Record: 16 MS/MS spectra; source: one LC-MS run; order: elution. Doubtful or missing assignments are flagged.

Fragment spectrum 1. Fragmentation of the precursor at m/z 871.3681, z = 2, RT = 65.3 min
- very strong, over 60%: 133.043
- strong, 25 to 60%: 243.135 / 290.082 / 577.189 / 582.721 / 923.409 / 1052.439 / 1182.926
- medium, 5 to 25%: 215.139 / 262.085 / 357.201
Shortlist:
1. IEC[+57.0215]ESAESTEDC[+57.0215]IAK, possible
Assignments:
133.04  imm. C(cam)
215.14  a2+
243.14  b2+
923.41  y8+
1052.44  y9+

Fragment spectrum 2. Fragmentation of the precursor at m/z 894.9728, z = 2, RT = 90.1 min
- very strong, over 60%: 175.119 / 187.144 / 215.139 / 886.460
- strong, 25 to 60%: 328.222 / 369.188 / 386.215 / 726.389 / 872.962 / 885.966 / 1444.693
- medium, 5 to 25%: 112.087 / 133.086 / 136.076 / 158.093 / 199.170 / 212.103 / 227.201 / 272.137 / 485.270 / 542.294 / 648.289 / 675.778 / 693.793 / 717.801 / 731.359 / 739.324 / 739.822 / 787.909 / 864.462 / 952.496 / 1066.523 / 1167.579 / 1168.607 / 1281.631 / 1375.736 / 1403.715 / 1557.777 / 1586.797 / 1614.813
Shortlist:
1. TIIYNTNSRPSGVPNR, probable
Bonds covered: 7 of 15
Assignments:
112.09  imm. R-NH3
136.08  imm. Y
158.09  y1-NH3+
175.12  y1+
187.14  a2+
212.10  int(PN)
215.14  b2+
272.14  y2-NH3+
328.22  b3+
369.19  y3-NH3+
386.22  y3+
485.27  y9++
542.29  y5+
726.39  y7+
731.36  y13++
787.91  y14++
885.97  parent-H2O++
886.46  parent-NH3++
952.50  y9-NH3+
1066.52  y10-NH3+
1167.58  y11-NH3+
1281.63  y12-NH3+
1375.74  a13+
1403.72  b13+
1444.69  y13-NH3+
1557.78  y14-NH3+
1614.81  b15+

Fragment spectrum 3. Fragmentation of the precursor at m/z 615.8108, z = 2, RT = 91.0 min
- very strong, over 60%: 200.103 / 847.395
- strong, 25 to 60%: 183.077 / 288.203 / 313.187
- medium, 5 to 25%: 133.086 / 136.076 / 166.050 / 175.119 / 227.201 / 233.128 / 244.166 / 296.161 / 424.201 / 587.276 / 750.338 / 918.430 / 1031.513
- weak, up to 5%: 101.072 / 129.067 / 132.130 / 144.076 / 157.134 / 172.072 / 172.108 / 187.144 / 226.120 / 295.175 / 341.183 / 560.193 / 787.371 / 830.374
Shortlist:
1. AQLAPYSD[-18.0106]DLR, possible
2. AQLAPYSDD[-18.0106]LR, possible
3. AQLAPYS[-18.0106]DDLR, unlikely
Same sequence; the site is what is uncertain.
Organism: Canis lupus
Assignments, assuming the first:
101.07  imm. Q
136.08  imm. Y
172.11  a2+
175.12  y1+
183.08  b2-NH3+
200.10  b2+
288.20  y2+
295.18  b3-H2O+
296.16  b3-NH3+
313.19  b3+
424.20  y7++
587.28  y5+
750.34  y6+
830.37  y7-NH3+
847.40  y7+
918.43  y8+
1031.51  y9+

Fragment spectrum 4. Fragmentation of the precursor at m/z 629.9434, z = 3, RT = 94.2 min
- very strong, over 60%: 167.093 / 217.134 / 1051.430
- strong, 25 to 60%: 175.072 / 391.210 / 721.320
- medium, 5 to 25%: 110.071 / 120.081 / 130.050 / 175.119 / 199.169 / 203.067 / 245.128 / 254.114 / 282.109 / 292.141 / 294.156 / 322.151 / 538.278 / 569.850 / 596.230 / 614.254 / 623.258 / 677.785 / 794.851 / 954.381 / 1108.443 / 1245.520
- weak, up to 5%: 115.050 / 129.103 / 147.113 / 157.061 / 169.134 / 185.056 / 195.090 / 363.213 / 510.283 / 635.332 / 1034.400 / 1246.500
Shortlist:
1. DSPFPVH[+57.0215]PGTAEC[+57.0215]C[+57.0215]TR, likely
Assignments:
110.07  imm. H
120.08  imm. F
175.07  a2+
175.12  y1+
185.06  b2-H2O+
203.07  b2+
217.13  int(PF-CO)
245.13  int(PF)
282.11  b3-H2O+
292.14  int(H[+57.0215]P)
294.16  int(VH[+57.0215])
391.21  int(PVH[+57.0215])
538.28  int(FPVH[+57.0215])
596.23  y4+
614.25  y10-H2O++
623.26  y10++
635.33  int(PFPVH[+57.0215])
721.32  y12++
794.85  y13++
954.38  y8+
1034.40  y9-NH3+
1051.43  y9+
1245.52  y10+

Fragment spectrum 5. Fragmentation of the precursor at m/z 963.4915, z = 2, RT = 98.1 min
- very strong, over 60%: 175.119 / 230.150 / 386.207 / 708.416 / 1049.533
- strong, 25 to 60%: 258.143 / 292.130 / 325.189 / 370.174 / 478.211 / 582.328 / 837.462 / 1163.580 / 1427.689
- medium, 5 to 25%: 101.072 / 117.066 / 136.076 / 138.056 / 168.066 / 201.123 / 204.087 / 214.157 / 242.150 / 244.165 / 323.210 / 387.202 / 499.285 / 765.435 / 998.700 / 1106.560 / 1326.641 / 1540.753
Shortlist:
1. [+57.0215]-SIQITYNPDEPPKPNR, possible
Assignments:
101.07  imm. Q
117.07  a1+
136.08  imm. Y
175.12  y1+
214.16  int(IQ-CO)
230.15  a2+
242.15  int(IQ)
258.14  b2+
323.21  int(PPK)
386.21  b3+
499.29  b4+
582.33  b5-H2O+
708.42  y6+
837.46  y7+
1049.53  y9+
1163.58  y10+
1326.64  y11+
1427.69  y12+
1540.75  b13+

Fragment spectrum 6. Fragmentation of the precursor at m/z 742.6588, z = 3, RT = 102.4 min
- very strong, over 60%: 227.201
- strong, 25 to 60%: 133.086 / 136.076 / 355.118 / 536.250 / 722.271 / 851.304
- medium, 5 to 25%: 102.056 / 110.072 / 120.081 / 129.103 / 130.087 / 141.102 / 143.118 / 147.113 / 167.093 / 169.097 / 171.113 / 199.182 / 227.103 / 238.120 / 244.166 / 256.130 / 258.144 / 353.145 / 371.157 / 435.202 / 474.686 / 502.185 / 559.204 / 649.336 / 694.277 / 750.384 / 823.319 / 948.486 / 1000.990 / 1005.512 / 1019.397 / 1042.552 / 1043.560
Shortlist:
1. [+57.0215]-C[+57.0215]HFGYEPASDGPTTLTC[+57.0215]QK, possible
2. C[+57.0215]H[+57.0215]FGYEPASDGPTTLTC[+57.0215]QK, unlikely
Same sequence; the site is what is uncertain.
Assignments, assuming the first:
102.06  imm. E
110.07  imm. H
120.08  imm. F
129.10  y1-H2O+
130.09  y1-NH3+
136.08  imm. Y
141.10  int(PA-CO)
147.11  y1+
169.10  int(PA)
227.10  int(EP)
238.12  int(PAS-H2O)
256.13  int(PAS)
258.14  y2-NH3+
355.12  b2+
371.16  int(PASD)
435.20  y3+
474.69  b7++
502.19  b3+
536.25  y4+
559.20  b4+
649.34  y5+
694.28  a5+
722.27  b5+
750.38  y6+
823.32  a6+
851.30  b6+
948.49  y8+
1005.51  y9+
1019.40  b8+

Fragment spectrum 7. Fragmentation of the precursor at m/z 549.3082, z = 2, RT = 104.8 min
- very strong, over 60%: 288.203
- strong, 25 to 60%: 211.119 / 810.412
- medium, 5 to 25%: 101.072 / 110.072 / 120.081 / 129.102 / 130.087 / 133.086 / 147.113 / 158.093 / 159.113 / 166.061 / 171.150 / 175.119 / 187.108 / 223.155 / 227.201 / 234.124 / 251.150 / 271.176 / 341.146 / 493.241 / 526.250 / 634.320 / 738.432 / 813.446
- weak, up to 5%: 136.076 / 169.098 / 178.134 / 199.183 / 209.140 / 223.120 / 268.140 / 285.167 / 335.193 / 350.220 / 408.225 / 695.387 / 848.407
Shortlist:
1. [+57.0215]-ARPALEDLR, possible
Assignments:
101.07  a1+
158.09  y1-NH3+
169.10  int(PA)
175.12  y1+
268.14  b2-NH3+
271.18  y2-NH3+
285.17  b2+
288.20  y2+
526.25  int(PALED)
695.39  b6+
810.41  b7+
813.45  y7+

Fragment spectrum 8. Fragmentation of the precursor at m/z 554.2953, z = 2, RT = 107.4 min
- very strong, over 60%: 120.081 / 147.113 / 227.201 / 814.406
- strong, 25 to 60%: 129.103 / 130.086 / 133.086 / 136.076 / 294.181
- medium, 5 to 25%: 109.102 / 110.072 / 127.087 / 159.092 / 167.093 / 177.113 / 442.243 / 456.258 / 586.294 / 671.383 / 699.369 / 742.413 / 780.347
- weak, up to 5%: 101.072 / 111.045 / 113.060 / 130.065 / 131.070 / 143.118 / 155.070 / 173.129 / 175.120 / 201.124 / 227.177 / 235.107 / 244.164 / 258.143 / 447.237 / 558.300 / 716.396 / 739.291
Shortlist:
1. [+57.0215]-RLDGSLDFK, possible
2. RLD[+57.0215]GSLDFK, unlikely
Same sequence; the site is what is uncertain.
Assignments, assuming the first:
120.08  imm. F
129.10  y1-H2O+
130.09  y1-NH3+
147.11  y1+
173.13  int(SL-CO)
201.12  int(SL)
258.14  int(GSL)
294.18  y2+
442.24  b3+
558.30  a5+
586.29  b5+
814.41  b7+

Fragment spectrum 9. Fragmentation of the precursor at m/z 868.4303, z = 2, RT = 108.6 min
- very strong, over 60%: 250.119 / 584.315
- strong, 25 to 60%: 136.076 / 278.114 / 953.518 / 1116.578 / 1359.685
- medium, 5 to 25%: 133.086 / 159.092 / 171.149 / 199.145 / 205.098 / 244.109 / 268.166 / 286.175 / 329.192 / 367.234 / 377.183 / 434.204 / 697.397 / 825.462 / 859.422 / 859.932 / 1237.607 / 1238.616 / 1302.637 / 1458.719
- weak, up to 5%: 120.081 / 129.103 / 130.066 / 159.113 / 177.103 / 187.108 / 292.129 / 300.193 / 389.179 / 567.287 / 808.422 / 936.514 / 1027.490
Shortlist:
1. [+57.0215]-GYVGWYQQLPGTGPR, likely
Assignments:
136.08  imm. Y
159.09  imm. W
244.11  int(GW)
250.12  a2+
268.17  int(LPG)
278.11  b2+
292.13  int(YQ)
329.19  y3+
377.18  b3+
434.20  b4+
567.29  y6-NH3+
584.32  y6+
697.40  y7+
808.42  y8-NH3+
825.46  y8+
859.42  parent-H2O++
859.93  parent-NH3++
953.52  y9+
1116.58  y10+
1359.69  y12+

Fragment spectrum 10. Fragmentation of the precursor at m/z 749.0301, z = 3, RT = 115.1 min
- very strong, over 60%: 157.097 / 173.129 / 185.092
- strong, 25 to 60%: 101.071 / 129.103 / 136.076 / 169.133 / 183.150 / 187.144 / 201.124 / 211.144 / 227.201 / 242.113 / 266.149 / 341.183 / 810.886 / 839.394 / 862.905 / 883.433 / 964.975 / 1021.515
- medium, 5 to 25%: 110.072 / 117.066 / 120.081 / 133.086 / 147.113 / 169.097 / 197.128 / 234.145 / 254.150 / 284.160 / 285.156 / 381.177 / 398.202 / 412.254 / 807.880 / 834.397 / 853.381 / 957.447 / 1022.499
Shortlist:
1. SPVGVQPILNEH[+57.0215]TFC[+57.0215]AGM[+15.9949]SK, unlikely
2. SPVGVQPILNE[+57.0215]HTFC[+57.0215]AGM[+15.9949]SK, unlikely
Same sequence; the site is what is uncertain.
Assignments, assuming the first:
101.07  imm. Q
110.07  imm. H
120.08  imm. F
129.10  y1-H2O+
147.11  y1+
157.10  a2+
185.09  b2+
234.15  y2+
254.15  int(PVG)
266.15  b3-H2O+
284.16  b3+
285.16  int(GVQ)
341.18  b4+
381.18  y3+
839.39  y14++

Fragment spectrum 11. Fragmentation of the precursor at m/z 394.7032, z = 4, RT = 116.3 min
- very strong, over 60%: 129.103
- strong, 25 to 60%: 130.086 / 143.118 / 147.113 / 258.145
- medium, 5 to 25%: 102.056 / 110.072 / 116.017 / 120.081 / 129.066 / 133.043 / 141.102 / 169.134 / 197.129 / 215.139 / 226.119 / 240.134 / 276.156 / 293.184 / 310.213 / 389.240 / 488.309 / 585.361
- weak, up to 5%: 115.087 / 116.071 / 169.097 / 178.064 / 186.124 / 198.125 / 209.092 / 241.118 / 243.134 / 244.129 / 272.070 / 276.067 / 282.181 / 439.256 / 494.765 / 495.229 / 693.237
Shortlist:
1. [+57.0215]-LKEC[+57.0215]C[+57.0215]DKPVLEK, likely
Assignments:
102.06  imm. E
129.10  y1-H2O+
130.09  y1-NH3+
133.04  imm. C(cam)
141.10  b2-H2O++
143.12  a1+
147.11  y1+
169.13  int(PV-CO)
197.13  int(PV)
215.14  int(LE-CO)
243.13  int(LE)
244.13  int(DK)
258.15  y2-H2O+
276.07  int(C[+57.0215]D)
276.16  y2+
282.18  b2-NH3+
293.18  y5++
310.21  int(PVL)
389.24  y3+
439.26  int(PVLE)
488.31  y4+
494.77  y8++
585.36  y5+

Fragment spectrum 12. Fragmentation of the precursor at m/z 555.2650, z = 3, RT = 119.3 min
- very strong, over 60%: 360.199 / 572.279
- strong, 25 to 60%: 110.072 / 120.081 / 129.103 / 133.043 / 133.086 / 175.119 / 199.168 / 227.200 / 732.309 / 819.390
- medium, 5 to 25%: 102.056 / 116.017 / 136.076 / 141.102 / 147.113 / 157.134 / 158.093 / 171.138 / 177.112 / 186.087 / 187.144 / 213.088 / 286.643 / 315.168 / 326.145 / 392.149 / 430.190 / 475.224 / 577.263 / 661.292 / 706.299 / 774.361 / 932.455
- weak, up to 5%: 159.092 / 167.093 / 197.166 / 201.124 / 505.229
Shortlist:
1. KE[+57.0215]DFELLC[+57.0215]PDGQR, possible
2. [+57.0215]-KEDFELLC[+57.0215]PDGQR, unlikely
3. KED[+57.0215]FELLC[+57.0215]PDGQR, unlikely
Same sequence; the site is what is uncertain.
Assignments, assuming the first:
102.06  imm. E
120.08  imm. F
133.04  imm. C(cam)
158.09  y1-NH3+
175.12  y1+
186.09  int(GQ)
213.09  int(PD)
286.64  y5++
315.17  b2+
360.20  y3+
430.19  b3+
475.22  y4+
505.23  int(DFEL)
572.28  y5+
577.26  b4+
706.30  b5+
732.31  y6+
819.39  b6+

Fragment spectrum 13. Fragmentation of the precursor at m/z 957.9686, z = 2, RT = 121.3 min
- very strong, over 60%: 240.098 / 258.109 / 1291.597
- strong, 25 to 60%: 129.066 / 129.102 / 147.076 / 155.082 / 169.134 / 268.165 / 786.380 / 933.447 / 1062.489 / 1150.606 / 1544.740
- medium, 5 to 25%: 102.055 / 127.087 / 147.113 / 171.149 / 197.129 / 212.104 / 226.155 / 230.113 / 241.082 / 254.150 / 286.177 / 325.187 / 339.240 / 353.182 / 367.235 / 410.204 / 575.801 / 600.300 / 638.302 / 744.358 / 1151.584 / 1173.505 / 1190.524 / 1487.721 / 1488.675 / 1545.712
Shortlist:
1. EQIGPVTQEFWD[-18.0106]NLEK, likely
2. EQIGPVTQEFWDNLE[-18.0106]K, unlikely
3. EQLGPVTQEFWDNLE[-18.0106]K, unlikely
Assignments, assuming the first:
102.06  a1+
127.09  int(GP-CO)
129.10  y1-H2O+
147.11  y1+
155.08  int(GP)
169.13  int(PV-CO)
197.13  int(PV)
230.11  a2+
240.10  b2-H2O+
241.08  b2-NH3+
254.15  int(GPV)
258.11  b2+
268.17  int(IGP)
353.18  b3-H2O+
367.24  int(IGPV)
410.20  b4-H2O+
600.30  y5+
744.36  y12++
786.38  y6+
933.45  y7+
1062.49  y8+
1291.60  y10+
1487.72  y12+
1544.74  y13+

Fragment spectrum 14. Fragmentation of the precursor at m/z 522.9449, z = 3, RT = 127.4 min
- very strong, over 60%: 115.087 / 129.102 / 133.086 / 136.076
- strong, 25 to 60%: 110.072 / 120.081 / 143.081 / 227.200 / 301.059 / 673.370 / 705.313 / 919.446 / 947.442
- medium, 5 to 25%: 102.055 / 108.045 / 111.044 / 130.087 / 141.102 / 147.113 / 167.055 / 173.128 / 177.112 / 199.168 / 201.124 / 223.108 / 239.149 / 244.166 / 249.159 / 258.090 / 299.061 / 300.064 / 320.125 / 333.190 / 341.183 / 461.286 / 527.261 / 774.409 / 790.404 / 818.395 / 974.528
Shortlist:
1. AASSYLSLTPDKWK, confident
Bonds covered: 7 of 13
Assignments:
115.09  a2+
129.10  y1-H2O+
130.09  y1-NH3+
136.08  imm. Y
143.08  b2+
147.11  y1+
333.19  y2+
341.18  int(PDK)
461.29  y3+
527.26  int(PDKW)
673.37  y5+
774.41  y6+
974.53  y8+

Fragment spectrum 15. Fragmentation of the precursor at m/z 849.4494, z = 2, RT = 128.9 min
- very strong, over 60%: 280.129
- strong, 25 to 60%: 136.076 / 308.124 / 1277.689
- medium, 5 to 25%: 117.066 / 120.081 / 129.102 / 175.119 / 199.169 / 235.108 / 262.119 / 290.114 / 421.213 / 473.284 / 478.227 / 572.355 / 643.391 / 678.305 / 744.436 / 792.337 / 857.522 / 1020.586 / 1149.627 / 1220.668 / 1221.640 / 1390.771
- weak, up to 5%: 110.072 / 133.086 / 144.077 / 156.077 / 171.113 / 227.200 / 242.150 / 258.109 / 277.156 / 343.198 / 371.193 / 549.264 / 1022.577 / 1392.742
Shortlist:
1. [+57.0215]-SYLGAEYITAVANLR, likely
Assignments:
117.07  a1+
136.08  imm. Y
171.11  int(LG)
175.12  y1+
242.15  int(LGA)
258.11  int(GAE)
277.16  int(YL)
280.13  a2+
290.11  b2-H2O+
308.12  b2+
343.20  int(TAVA)
371.19  int(LGAE)
421.21  b3+
473.28  y4+
478.23  b4+
549.26  b5+
572.36  y5+
643.39  y6+
678.31  b6+
744.44  y7+
857.52  y8+
1020.59  y9+
1149.63  y10+
1220.67  y11+
1277.69  y12+
1390.77  y13+

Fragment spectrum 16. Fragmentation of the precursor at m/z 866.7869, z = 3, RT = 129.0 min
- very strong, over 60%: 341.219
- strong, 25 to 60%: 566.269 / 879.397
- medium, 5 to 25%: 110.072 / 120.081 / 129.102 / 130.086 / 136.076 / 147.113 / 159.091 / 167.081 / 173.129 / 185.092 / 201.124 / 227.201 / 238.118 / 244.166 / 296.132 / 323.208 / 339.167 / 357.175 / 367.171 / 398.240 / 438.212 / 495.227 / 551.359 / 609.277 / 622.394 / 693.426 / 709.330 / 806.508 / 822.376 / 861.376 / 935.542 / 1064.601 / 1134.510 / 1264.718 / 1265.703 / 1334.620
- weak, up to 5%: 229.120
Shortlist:
1. [+57.0215]-THAAGAPSEPSATVTVEELAAPLPPK, possible
2. TH[+57.0215]AAGAPSEPSATVTVEELAAPLPPK, unlikely
Same sequence; the site is what is uncertain.
Assignments, assuming the first:
110.07  imm. H
129.10  y1-H2O+
130.09  y1-NH3+
147.11  y1+
167.08  int(PS-H2O)
173.13  int(TV-CO)
185.09  int(PS)
201.12  int(TV)
229.12  int(VE)
244.17  y2+
296.13  b2+
323.21  y3-H2O+
341.22  y3+
357.18  int(PSAT)
367.17  b3+
438.21  b4+
495.23  b5+
551.36  y5+
566.27  b6+
609.28  b13-H2O++
622.39  y6+
693.43  y7+
709.33  b15-H2O++
806.51  y8+
861.38  b9-H2O+
879.40  b9+
935.54  y9+
1064.60  y10+
1134.51  b12+
1264.72  y12+
1334.62  b14+

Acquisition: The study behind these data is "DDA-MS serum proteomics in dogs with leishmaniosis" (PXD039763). Taxonomy: Canis lupus familiaris. The sample: material: serum; extract: SCX elution 100 mM NH4HCO3. Proteins were digested with trypsin. The instrument used was Q Exactive.